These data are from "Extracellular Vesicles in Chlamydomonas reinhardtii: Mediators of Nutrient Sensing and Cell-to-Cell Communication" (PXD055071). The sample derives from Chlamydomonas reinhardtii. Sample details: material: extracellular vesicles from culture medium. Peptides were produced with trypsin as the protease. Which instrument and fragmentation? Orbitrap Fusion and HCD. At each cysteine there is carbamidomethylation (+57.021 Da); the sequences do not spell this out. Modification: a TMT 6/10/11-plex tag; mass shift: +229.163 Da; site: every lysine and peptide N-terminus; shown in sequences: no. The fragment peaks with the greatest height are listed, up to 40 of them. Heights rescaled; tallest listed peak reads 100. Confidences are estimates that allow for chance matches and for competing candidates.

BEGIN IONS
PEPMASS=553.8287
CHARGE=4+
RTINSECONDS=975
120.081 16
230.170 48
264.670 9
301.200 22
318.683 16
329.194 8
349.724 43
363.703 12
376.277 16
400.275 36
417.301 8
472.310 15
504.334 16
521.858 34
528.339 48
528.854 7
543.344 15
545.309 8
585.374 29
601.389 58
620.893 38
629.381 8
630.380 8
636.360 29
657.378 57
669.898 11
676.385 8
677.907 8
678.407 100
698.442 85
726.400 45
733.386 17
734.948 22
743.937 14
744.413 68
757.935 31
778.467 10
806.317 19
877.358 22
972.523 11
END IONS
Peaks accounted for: y1+ at 376.277, y3+ at 504.334, y4+ at 601.389, y4++ at 301.200, y5+ at 698.442, y5++ at 349.724, y7++ at 585.374, y8++ at 620.893, y9++ at 678.407, y10++ at 734.948, y11++ at 778.467, b2+ at 400.275, b3+ at 528.339, b4+ at 657.378, b5+ at 744.413, b7+ at 972.523, b10++ at 757.935, y9-NH3++ at 669.898, b5-H2O+ at 726.400, a4+ at 629.381, internal NK at 472.310, internal ANK at 543.344, whole tag at 230.170
Candidate: AVQESIDANKPPGAK
Confidence: 99%
Alternative assignments: none found
Chemical formula: C89[13C]12H169N22[15N]3O29
Monoisotopic mass: 2211.2832 Da
Intensity explained: 77%
Bonds covered: 11 of 14
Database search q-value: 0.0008
Protein match: Ribosomal protein (CHLRE_02g088900v5, A8I8Z4)
Precursor neutral mass: 2211.286 Da
Residues the ladder does not order: A1-V2, N9-K10, G13-A14